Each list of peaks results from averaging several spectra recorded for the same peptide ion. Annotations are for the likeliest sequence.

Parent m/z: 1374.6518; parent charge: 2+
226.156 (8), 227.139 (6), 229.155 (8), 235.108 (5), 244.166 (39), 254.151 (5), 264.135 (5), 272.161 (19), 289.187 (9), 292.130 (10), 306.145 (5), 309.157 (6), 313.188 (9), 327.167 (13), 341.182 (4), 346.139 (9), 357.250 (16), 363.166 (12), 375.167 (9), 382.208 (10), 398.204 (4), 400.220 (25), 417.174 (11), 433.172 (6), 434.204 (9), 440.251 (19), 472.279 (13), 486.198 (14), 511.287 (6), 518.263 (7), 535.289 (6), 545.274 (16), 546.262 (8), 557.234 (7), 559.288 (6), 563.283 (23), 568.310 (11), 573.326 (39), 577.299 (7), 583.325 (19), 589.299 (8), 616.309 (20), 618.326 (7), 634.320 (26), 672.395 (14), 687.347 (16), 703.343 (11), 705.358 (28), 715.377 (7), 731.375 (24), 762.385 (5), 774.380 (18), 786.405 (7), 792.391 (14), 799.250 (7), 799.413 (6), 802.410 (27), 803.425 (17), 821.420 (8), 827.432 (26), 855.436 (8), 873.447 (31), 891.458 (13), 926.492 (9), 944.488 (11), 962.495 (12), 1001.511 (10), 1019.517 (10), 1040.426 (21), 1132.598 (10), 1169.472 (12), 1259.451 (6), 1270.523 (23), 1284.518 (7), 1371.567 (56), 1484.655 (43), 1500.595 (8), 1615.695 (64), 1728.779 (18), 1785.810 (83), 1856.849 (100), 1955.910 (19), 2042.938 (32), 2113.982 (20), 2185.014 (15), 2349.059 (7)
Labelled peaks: 226.156 (y_2-H2O+), 227.139 (y_2-NH3+), 244.166 (y_2+), 254.151 (b_3-H2O+), 272.161 (b_3+), 306.145 (YAA internal), 313.188 (ALQ internal), 357.250 (y_3+), 363.166 (QYA internal), 382.208 (b_4-H2O+), 400.220 (b_4+), 434.204 (QYAA internal), 472.279 (y_4+), 535.289 (a_5+), 545.274 (b_5-H2O+), 546.262 (b_5-NH3+), 563.283 (b_5+), 573.326 (y_5+), 616.309 (b_6-H2O+), 634.320 (b_6+), 672.395 (y_6+), 687.347 (b_7-H2O+), 705.358 (b_7+), 774.380 (b_8-H2O+), 786.405 (y_7-NH3+), 792.391 (b_8+), 873.447 (b_9-H2O+), 891.458 (b_9+), 944.488 (b_10-H2O+), 962.495 (b_10+), 1001.511 (b_11-H2O+), 1019.517 (b_11+), 1132.598 (b_12+)
Top hit: SALQYAASVAGLM[Oxidation]ITTEC[Cysteinyl]MVTDLPK
Reliability: high
Alternative assignments: none in contention
Modifications: oxidation on M13 and cysteinylation on C18; Formula: C116H194N28O40S4; Protein's organism: Escherichia coli; Order not shown by the fragments: S1-L3, M13-M19, P24-K25

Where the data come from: The material is from Escherichia coli. Precursor fragmentation: HCD.